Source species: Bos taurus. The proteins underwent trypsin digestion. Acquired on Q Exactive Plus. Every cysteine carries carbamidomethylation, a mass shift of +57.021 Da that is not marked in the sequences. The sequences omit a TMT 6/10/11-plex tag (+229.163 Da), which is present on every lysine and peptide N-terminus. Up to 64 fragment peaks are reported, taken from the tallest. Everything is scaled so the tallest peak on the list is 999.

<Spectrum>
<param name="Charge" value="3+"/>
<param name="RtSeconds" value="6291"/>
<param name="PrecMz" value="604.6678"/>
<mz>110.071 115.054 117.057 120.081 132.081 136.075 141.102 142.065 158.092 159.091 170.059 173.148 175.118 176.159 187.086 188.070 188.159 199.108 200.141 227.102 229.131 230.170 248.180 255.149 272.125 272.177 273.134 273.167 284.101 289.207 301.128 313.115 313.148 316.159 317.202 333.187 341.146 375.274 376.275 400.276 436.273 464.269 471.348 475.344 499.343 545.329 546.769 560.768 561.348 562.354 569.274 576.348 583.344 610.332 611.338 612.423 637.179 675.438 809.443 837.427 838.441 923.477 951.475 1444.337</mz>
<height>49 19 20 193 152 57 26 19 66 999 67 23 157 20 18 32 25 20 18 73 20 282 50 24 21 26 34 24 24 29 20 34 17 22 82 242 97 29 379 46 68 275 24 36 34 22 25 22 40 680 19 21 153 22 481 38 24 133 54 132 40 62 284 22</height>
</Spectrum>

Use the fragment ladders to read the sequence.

The precursor is at m/z 604.6678, its charge is 3+, and its neutral mass is 1810.982 Da.

The y series goes from the C-terminus, and its starting value is water plus a proton (19.018):
y1 376.275: +357.257 = K(+229.16)
y2 562.354: +186.079 = W
y3 675.438: +113.084 = L/I
Interval from the last y ion to the full peptide (MH+): 1136.55 = an open gap

Series: b; read from: N-terminus; start: a proton (1.007):
b1 317.202: +316.195 = S with the terminal +229.16
b2 464.269: +147.067 = F
b3 611.338: +147.069 = F
b5 837.427: +226.089 = possibly E + P
b6 951.475: +114.048 = N

The complement of y 675.438 lies 186.08 from b 951.475: W

That gives SFF[226.089 Da]NWLWK; these steps do not settle the rest. Any L could be I.

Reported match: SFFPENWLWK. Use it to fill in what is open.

PE weighs 226.095, for the gap of 226.089.
Total: 1810.981 Da calculated, 1810.982 Da from the precursor.

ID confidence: firm, 99%
Ions assigned: 376.275 [y1] | 562.354 [y2] | 675.438 [y3] | 317.202 [b1] | 464.269 [b2] | 611.338 [b3] | 837.427 [b5] | 951.475 [b6] | 545.329 [y2-NH3] | 273.167 [y2-NH3++] | 289.207 [a1] | 436.273 [a2] | 583.344 [a3] | 809.443 [a5] | 923.477 [a6] | 199.108 [internal-PE-CO] | 227.102 [internal-PE] | 273.134 [internal-NW-CO] | 301.128 [internal-NW] | 341.146 [internal-PEN] | 120.081 [immonium F] | 159.091 [immonium W] | 230.170 [tag ion]